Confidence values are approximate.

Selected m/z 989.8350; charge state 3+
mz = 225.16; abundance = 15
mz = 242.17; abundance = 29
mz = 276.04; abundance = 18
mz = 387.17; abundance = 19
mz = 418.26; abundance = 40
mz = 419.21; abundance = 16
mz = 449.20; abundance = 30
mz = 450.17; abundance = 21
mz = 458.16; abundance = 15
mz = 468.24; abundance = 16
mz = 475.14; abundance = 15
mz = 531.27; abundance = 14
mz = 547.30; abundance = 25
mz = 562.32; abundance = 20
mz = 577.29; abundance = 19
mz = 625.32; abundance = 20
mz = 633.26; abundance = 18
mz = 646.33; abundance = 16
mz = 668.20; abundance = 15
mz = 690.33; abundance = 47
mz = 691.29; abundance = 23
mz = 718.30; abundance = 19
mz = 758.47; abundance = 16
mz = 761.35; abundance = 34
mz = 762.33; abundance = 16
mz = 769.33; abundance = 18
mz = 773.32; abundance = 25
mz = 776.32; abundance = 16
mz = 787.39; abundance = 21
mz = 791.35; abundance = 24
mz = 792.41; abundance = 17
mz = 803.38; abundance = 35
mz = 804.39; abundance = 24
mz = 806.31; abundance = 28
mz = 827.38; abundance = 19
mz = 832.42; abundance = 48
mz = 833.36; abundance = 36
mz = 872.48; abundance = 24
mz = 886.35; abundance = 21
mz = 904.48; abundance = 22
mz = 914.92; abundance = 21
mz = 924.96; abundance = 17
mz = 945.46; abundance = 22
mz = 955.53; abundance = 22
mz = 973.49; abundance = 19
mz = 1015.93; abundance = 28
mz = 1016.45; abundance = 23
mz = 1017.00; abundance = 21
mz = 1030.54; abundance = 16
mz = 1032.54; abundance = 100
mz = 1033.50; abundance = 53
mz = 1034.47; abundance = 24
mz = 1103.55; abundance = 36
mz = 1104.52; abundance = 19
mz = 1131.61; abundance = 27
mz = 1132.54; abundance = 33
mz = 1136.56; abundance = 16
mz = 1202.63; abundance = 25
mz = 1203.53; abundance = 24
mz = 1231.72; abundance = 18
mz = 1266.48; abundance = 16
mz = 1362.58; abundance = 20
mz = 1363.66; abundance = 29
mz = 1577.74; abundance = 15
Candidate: LQPTHIITQAQC(cam)DVC(cam)AVSLADVETAVK
Assignment confidence: 99%
Next best: none found
Modifications: carbamidomethylation on C12 and carbamidomethylation on C15; Monoisotopic mass: 2966.4841 Da; Precursor mass error: -0.3 ppm; Intensity explained: 42%; Bonds covered: 15 of 26; From protein: Periplasmic binding protein (Tery_3943, Q10XQ2); Position in protein: 87-113; Taxon: Trichodesmium erythraeum; Measured neutral mass: 2966.483 Da; Order not fixed by the main ion series: L1-Q2, P3-H5, I7-T8, Q9-A10, C12-V14, V17-S18, T24-K27
Ion assignments:
mz = 225.16; abundance = 15; assignment = unassigned
mz = 242.17; abundance = 29; assignment = b2
mz = 276.04; abundance = 18; assignment = unassigned
mz = 387.17; abundance = 19; assignment = unassigned
mz = 418.26; abundance = 40; assignment = y4
mz = 419.21; abundance = 16; assignment = unassigned
mz = 449.20; abundance = 30; assignment = unassigned
mz = 450.17; abundance = 21; assignment = unassigned
mz = 458.16; abundance = 15; assignment = unassigned
mz = 468.24; abundance = 16; assignment = unassigned
mz = 475.14; abundance = 15; assignment = unassigned
mz = 531.27; abundance = 14; assignment = unassigned
mz = 547.30; abundance = 25; assignment = y5
mz = 562.32; abundance = 20; assignment = unassigned
mz = 577.29; abundance = 19; assignment = b5
mz = 625.32; abundance = 20; assignment = unassigned
mz = 633.26; abundance = 18; assignment = unassigned
mz = 646.33; abundance = 16; assignment = y6
mz = 668.20; abundance = 15; assignment = unassigned
mz = 690.33; abundance = 47; assignment = b6
mz = 691.29; abundance = 23; assignment = b6 M+1
mz = 718.30; abundance = 19; assignment = unassigned
mz = 758.47; abundance = 16; assignment = unassigned
mz = 761.35; abundance = 34; assignment = y7
mz = 762.33; abundance = 16; assignment = y7 M+1
mz = 769.33; abundance = 18; assignment = unassigned
mz = 773.32; abundance = 25; assignment = unassigned
mz = 776.32; abundance = 16; assignment = unassigned
mz = 787.39; abundance = 21; assignment = unassigned
mz = 791.35; abundance = 24; assignment = unassigned
mz = 792.41; abundance = 17; assignment = unassigned
mz = 803.38; abundance = 35; assignment = b14(2+) or b7
mz = 804.39; abundance = 24; assignment = unassigned
mz = 806.31; abundance = 28; assignment = unassigned
mz = 827.38; abundance = 19; assignment = unassigned
mz = 832.42; abundance = 48; assignment = y8
mz = 833.36; abundance = 36; assignment = unassigned
mz = 872.48; abundance = 24; assignment = unassigned
mz = 886.35; abundance = 21; assignment = unassigned
mz = 904.48; abundance = 22; assignment = b8
mz = 914.92; abundance = 21; assignment = unassigned
mz = 924.96; abundance = 17; assignment = unassigned
mz = 945.46; abundance = 22; assignment = y9
mz = 955.53; abundance = 22; assignment = unassigned
mz = 973.49; abundance = 19; assignment = unassigned
mz = 1015.93; abundance = 28; assignment = unassigned
mz = 1016.45; abundance = 23; assignment = unassigned
mz = 1017.00; abundance = 21; assignment = unassigned
mz = 1030.54; abundance = 16; assignment = unassigned
mz = 1032.54; abundance = 100; assignment = y10 or b9
mz = 1033.50; abundance = 53; assignment = unassigned
mz = 1034.47; abundance = 24; assignment = unassigned
mz = 1103.55; abundance = 36; assignment = b10
mz = 1104.52; abundance = 19; assignment = b10 M+1
mz = 1131.61; abundance = 27; assignment = y11
mz = 1132.54; abundance = 33; assignment = unassigned
mz = 1136.56; abundance = 16; assignment = unassigned
mz = 1202.63; abundance = 25; assignment = y12
mz = 1203.53; abundance = 24; assignment = unassigned
mz = 1231.72; abundance = 18; assignment = b11
mz = 1266.48; abundance = 16; assignment = unassigned
mz = 1362.58; abundance = 20; assignment = y13
mz = 1363.66; abundance = 29; assignment = y25(2+) or a12
mz = 1577.74; abundance = 15; assignment = unassigned

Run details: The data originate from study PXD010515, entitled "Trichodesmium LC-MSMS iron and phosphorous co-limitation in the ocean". The sample comes from Trichodesmium erythraeum IMS101. Sample details: strain: IMS101. Digestion protease: trypsin. Recorded on Orbitrap Fusion. Expect fragment mass errors of up to 0.5 m/z.